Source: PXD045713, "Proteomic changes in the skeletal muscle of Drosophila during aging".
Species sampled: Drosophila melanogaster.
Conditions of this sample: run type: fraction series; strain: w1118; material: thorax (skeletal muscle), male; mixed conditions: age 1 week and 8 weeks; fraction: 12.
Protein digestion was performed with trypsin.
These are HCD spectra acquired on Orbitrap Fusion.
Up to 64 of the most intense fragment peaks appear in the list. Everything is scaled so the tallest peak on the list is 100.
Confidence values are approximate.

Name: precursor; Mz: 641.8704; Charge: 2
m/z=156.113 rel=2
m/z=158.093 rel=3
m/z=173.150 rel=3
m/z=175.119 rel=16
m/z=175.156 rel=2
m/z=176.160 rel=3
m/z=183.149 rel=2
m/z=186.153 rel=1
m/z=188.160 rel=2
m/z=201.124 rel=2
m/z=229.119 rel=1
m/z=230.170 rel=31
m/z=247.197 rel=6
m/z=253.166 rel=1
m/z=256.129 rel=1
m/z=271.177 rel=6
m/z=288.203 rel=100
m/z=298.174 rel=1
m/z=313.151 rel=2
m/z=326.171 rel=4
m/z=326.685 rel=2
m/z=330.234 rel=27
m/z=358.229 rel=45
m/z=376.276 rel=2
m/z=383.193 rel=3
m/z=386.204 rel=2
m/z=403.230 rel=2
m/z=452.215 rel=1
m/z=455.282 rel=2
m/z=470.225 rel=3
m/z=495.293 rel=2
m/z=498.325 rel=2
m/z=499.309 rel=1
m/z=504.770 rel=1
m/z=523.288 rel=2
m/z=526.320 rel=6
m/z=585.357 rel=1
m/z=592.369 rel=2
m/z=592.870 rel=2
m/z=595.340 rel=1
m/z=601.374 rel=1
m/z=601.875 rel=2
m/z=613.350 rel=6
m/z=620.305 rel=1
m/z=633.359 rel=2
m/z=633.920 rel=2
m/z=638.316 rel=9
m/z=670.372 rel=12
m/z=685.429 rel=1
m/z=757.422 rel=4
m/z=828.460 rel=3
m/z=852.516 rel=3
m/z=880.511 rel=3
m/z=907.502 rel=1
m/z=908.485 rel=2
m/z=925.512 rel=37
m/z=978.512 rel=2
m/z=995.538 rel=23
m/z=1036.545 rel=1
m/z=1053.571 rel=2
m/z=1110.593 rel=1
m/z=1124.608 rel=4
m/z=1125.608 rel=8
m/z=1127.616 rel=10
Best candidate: (tmt)-QPASGPIDLR
Probability correct: 0.99
Other possibilities: -
Chemical formula: C53[13C]4H96N15[15N]O17
Precursor error: +1.4 ppm
Source protein: Muscle-specific protein 300 kDa (Msp300, M9MRD1)
Protein positions: 9311-9320
Protein's organism: Drosophila melanogaster
Residues the ladder does not order: P6-I7
Labelled peaks: [(158.093, "y1-NH3"), (175.119, "y1"), (201.124, "internal ID-CO"), (229.119, "internal ID"), (230.170, "intact tag"), (256.129, "internal PAS"), (271.177, "y2-NH3"), (288.203, "y2"), (313.151, "internal PASG"), (326.171, "internal PID"), (330.234, "a1"), (358.229, "b1"), (383.193, "internal GPID"), (386.204, "y3-NH3"), (403.230, "y3"), (455.282, "b2"), (498.325, "a3"), (523.288, "internal PASGPI"), (526.320, "b3"), (585.357, "a4"), (595.340, "b4-H2O"), (613.350, "b4"), (633.359, "parent-NH3++"), (670.372, "b5"), (757.422, "y7"), (828.460, "y8"), (852.516, "a7"), (880.511, "b7"), (907.502, "y9-H2O"), (908.485, "y9-NH3"), (925.512, "y9"), (978.512, "b8-NH3"), (995.538, "b8")]